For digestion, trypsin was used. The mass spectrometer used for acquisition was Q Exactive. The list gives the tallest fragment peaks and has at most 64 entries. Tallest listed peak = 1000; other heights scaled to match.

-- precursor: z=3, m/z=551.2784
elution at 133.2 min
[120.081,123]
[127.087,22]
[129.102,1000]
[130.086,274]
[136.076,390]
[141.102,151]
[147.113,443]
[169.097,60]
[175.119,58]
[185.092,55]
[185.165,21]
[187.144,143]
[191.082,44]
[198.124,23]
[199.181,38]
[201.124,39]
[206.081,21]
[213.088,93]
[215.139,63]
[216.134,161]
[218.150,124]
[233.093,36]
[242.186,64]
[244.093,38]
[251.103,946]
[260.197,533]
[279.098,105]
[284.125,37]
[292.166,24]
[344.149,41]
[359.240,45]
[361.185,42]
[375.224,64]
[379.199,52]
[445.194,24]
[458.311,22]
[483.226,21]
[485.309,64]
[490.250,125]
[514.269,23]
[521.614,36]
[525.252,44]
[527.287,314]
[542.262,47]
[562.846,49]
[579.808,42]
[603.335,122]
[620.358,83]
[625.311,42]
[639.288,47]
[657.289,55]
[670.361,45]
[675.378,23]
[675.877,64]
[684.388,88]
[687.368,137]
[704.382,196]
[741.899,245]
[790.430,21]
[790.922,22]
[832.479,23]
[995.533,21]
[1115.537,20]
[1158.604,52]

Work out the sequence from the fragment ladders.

The neutral mass of the precursor (m/z 551.2784, 3+) is 1650.813 Da.

y series, reading in from the C-terminus, initial value water plus a proton (19.018):
y1 147.113: +128.095 = K
y2 260.197: +113.084 = L/I
y3 375.224: +115.027 = D
y4 490.250: +115.026 = D
y5 603.335: +113.085 = L/I
y6 704.382: +101.047 = T
y7 832.479: +128.097 = K
y8 995.533: +163.054 = Y
y9 1158.604: +163.071 = Y
Subtracting the last y ion from MH+: 493.22 = a gap, left open

b-ion series, N-terminus onward, starting at 1.007 (a proton):
b2 279.098: +278.091 = a gap (could be D + Y, or F + M, or M + M(+15.99), in either order)
b(n) 657.289: +378.191 = a gap, left open

Across the two ladders, b 279.098 to the complement of y 1158.604: 215.13 = a gap (could be K + S, in either order)

Sequence with mass gaps: {278.091}{215.13}YYKTLDDLK. Any L could be I.

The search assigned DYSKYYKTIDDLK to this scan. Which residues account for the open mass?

DY accounts for the 278.091 gap (calc. 278.090).
SK accounts for the 215.13 gap (calc. 215.127).
Total: 1650.814 Da calculated, 1650.813 Da from the precursor.

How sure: 0.99
Ions assigned:
y1-H2O 129.10
y1-NH3 130.09
immonium Y 136.08
y1 147.11
int. TI-CO 187.14
int. SK-H2O 198.12
int. TI 215.14
int. SK 216.13
y2-H2O 242.19
a2 251.10
y2 260.20
b2 279.10
int. KY 292.17
int. YSK-H2O 361.19
y3 375.22
int. YSK 379.20
int. TIDD 445.19
y4 490.25
b8 2+ 525.25
int. YSKY 542.26
y9 2+ 579.81
y5 603.34
b5 657.29
y11 2+ 687.37
y6 704.38
y7 832.48
y8 995.53
y9 1158.60